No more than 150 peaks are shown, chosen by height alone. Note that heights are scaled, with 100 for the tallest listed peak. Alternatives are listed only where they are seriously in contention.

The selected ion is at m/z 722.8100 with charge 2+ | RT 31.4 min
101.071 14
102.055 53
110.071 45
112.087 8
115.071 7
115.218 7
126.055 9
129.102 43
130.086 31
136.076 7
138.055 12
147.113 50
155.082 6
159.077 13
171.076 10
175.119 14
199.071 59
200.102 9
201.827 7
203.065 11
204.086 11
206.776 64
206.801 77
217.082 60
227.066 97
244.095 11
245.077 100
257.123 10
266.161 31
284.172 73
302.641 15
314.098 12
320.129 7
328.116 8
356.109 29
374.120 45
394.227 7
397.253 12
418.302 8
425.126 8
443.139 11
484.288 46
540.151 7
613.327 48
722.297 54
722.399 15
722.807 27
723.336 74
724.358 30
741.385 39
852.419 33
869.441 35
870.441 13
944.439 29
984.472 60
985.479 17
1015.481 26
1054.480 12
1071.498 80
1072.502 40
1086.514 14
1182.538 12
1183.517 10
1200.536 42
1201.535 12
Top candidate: (ac)-SDESDQQESLHK
Reliability: 0.99
Other candidates: none
Chemical formula: C57H89N17O27
Matched intensity: 66%
Taxon: Homo sapiens
Ion assignments: 101.071 Q immonium | 102.055 a1 | 110.071 H immonium | 129.102 y1-H2O | 130.086 y1-NH3 | 147.113 y1 | 203.065 SD internal | 217.082 a2 | 227.066 b2-H2O | 245.077 b2 | 257.123 QQ internal | 266.161 y2-H2O | 284.172 y2 | 356.109 b3-H2O | 374.120 b3 | 397.253 y3 | 443.139 b4-H2O | 484.288 y4 | 613.327 y5 | 722.807 precursor++ | 741.385 y6 | 852.419 y7-NH3 | 869.441 y7 | 870.441 y7 iso1 | 984.472 y8 | 985.479 y8 iso1 | 1054.480 y9-NH3 | 1071.498 y9 | 1072.502 y9 iso1 | 1182.538 y10-H2O | 1183.517 y10-NH3 | 1200.536 y10 | 1201.535 y10 iso1

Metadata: Species of origin: Homo sapiens. Sample details: strain: OVISE; material: cultured cells; genotype: ARID1A mutant with tet-inducible wild-type ARID1A; treatment: doxycycline (ARID1A induction); dose: 1 µg/ml; time: 96 h; medium: RPMI 1640 with 10% fetal calf serum. The proteins underwent trypsin digestion. Fragmentation mode: HCD.